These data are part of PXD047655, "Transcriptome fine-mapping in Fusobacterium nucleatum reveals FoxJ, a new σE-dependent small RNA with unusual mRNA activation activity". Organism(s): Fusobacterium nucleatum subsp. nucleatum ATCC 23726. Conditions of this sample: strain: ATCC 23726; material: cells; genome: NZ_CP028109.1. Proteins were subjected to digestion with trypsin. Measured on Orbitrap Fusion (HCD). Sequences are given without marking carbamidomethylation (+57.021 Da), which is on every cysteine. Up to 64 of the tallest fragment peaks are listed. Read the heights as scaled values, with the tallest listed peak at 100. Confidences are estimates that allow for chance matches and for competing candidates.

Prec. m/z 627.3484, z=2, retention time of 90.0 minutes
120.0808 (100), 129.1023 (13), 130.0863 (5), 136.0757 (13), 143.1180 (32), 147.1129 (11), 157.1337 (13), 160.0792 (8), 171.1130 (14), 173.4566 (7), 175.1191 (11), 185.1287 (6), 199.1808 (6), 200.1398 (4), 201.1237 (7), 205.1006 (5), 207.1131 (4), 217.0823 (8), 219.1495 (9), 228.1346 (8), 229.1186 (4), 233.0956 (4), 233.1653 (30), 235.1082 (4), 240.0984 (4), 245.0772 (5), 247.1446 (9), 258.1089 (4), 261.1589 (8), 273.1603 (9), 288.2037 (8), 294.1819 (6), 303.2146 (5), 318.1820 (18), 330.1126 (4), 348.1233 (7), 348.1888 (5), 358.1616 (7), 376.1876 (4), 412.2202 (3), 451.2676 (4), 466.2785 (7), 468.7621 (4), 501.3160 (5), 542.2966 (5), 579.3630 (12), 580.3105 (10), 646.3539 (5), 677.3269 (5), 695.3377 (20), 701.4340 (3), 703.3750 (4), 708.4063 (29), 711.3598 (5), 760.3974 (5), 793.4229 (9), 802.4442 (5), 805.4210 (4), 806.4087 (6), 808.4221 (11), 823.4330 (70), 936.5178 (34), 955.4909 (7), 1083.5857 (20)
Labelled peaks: {"147.11": "y1 +K", "303.21": "y2 +R", "466.28": "y3 +Y", "579.36": "y4 +L", "708.41": "y5 +E", "823.43": "y6 +D", "412.22": "y6^2+", "936.52": "y7 +I", "468.76": "y7^2+", "1083.59": "y8 +F", "542.30": "y8^2+", "171.11": "b2 +GL", "318.18": "b3 +F", "129.10": "y1-H2O", "130.09": "y1-NH3", "805.42": "y6-H2O", "806.41": "y6-NH3", "143.12": "a2", "201.12": "int. ID-CO", "217.08": "int. DE-CO", "229.12": "int. ID", "233.17": "int. LF-CO", "245.08": "int. DE", "261.16": "int. LF", "358.16": "int. IDE", "376.19": "int. FID", "120.08": "F immonium", "136.08": "Y immonium"}
Best hit: GLFIDELYRK
Estimated probability: 99%
Modifications: none
Theoretical neutral mass: 1252.6816 Da
Precursor error: +0.5 ppm
Matched intensity: 66%
Bond coverage: 8 of 9
Source protein: DNA-binding transcriptional regulator NtrC (HMPREF0397_1031, D5RCU6)
Residues: 285-294
Organism: Fusobacterium nucleatum
Residues the ladder does not order: G1-L2